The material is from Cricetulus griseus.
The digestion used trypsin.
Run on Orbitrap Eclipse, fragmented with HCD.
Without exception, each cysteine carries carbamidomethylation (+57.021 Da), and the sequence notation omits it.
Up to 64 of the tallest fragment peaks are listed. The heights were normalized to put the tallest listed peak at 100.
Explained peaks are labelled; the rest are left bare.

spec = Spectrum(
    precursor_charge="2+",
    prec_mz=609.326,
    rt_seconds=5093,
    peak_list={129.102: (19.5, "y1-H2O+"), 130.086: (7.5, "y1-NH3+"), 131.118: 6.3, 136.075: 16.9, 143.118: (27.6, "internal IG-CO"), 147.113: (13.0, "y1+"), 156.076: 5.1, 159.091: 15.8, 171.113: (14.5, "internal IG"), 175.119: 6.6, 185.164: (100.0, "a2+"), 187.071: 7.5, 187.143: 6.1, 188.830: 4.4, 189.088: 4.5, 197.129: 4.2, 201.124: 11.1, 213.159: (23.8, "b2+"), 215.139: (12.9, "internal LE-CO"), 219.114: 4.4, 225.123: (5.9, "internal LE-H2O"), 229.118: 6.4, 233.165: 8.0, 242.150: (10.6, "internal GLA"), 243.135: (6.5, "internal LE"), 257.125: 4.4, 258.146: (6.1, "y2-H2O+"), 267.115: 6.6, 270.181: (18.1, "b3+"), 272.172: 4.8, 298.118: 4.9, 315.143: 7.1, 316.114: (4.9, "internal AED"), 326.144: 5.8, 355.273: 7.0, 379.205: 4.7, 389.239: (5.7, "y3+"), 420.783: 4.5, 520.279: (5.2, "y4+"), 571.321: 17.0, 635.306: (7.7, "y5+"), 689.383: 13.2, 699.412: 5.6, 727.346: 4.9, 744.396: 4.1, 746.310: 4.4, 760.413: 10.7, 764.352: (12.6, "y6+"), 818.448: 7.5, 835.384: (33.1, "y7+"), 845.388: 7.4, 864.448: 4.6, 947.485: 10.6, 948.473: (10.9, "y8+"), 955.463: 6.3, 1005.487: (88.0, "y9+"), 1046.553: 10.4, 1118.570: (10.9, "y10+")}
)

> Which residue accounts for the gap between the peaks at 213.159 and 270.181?
Gap of 57.022 observed, consistent with residue mass 57.021 for glycine (G).

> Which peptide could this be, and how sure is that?
1. VIGLAEDMLEK [99%]